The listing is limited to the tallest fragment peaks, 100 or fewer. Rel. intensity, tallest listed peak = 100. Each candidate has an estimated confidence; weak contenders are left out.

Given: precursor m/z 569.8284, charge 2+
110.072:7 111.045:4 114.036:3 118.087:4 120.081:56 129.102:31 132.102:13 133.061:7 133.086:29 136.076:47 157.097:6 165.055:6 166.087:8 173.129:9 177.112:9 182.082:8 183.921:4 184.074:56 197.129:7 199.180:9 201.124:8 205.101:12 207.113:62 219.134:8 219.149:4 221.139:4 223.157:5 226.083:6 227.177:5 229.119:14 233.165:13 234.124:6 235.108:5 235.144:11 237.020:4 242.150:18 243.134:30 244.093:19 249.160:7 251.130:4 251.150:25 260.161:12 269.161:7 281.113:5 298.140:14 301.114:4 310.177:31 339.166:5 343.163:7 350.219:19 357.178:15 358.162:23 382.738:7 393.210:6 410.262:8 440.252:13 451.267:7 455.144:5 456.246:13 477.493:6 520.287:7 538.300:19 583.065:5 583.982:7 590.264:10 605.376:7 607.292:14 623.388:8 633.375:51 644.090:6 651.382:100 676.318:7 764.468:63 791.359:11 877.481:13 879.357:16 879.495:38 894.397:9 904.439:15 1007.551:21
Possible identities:
  LHVTSLLDQL 99%
Chemical formula: C51H87N13O16
Monoisotopic mass: 1137.6394 Da
Error: +2.5 ppm
Matched intensity: 41%
Backbone bonds with an ion: 8 of 9
Source protein: Cullin-7 (CUL7, Q14999)
Precursor neutral mass: 1137.642 Da
Labelled peaks: 110.072 immonium H, 132.102 y1, 223.157 a2, 242.150 y2-H2O, 243.134 y2-NH3, 251.150 b2, 260.161 y2, 350.219 b3, 357.178 y3-H2O, 358.162 y3-NH3, 382.738 b7 2+, 440.252 b8 2+, 451.267 b4, 520.287 b5-H2O, 538.300 b5, 623.388 a6, 633.375 b6-H2O, 651.382 b6, 764.468 b7, 879.495 b8, 1007.551 b9

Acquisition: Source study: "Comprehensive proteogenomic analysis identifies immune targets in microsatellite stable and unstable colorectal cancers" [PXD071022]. Origin (species): Homo sapiens. Sample details: material: primary tumor tissue (colon); clinical group: colorectal adenocarcinoma; extract: HLA class I peptides (W6/32 immunoprecipitation). Digestion: none; peptides measured without protease treatment. Data were collected on Orbitrap Ascend.